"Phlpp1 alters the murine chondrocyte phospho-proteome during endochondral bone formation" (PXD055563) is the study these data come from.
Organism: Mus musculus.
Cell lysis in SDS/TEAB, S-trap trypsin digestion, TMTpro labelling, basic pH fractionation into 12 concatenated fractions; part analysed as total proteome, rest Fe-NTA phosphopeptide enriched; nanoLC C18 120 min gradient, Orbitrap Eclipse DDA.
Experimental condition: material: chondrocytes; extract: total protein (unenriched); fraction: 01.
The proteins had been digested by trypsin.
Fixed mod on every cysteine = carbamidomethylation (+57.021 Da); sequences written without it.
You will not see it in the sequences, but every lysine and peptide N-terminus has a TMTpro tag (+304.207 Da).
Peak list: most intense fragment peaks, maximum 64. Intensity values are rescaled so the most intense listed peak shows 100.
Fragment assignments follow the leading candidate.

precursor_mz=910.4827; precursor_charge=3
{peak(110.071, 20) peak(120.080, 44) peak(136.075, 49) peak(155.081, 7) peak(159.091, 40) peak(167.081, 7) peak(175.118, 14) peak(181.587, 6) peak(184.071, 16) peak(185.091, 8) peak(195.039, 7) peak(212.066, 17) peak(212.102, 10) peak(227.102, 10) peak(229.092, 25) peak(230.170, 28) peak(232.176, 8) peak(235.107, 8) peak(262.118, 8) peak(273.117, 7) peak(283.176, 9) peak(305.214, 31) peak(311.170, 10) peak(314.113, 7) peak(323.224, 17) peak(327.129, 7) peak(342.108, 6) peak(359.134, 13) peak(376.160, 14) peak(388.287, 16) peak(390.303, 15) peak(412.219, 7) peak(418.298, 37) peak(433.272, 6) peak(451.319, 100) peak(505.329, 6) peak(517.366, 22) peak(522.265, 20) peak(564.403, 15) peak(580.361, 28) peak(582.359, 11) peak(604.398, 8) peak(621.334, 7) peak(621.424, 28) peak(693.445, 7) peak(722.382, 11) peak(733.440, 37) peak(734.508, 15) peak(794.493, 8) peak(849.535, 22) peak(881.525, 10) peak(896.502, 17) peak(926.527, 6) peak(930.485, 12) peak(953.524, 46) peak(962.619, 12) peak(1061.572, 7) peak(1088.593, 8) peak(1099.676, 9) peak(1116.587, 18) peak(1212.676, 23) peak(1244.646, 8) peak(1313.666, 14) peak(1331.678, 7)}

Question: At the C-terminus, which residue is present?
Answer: That is lysine (K).

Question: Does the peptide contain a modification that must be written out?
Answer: No modifications to list.

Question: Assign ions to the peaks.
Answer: y1 +K at 451.319, y2 +E at 580.361, y3 +L at 693.445, y4 +T at 794.493, y5 +S at 881.525, y8 +PSF at 1212.676, b1 +L at 418.298, b2 +V at 517.366, b3 +S at 604.398, b4 +E at 733.440, b5 +Y at 896.502, b6 +G at 953.524, b7 +Y at 1116.587, b8 +Q at 1244.646, b9 +S at 1331.678, b9-H2O at 1313.666, a1 at 390.303, a7 at 1088.593, internal PS-H2O at 167.081, internal PS at 185.091, internal SF at 235.107, F immonium at 120.080, Y immonium at 136.075, W immonium at 159.091, tag ion at 305.214

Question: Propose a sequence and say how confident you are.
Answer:
* LVSEYGYQSWPSFSTLEK - very strong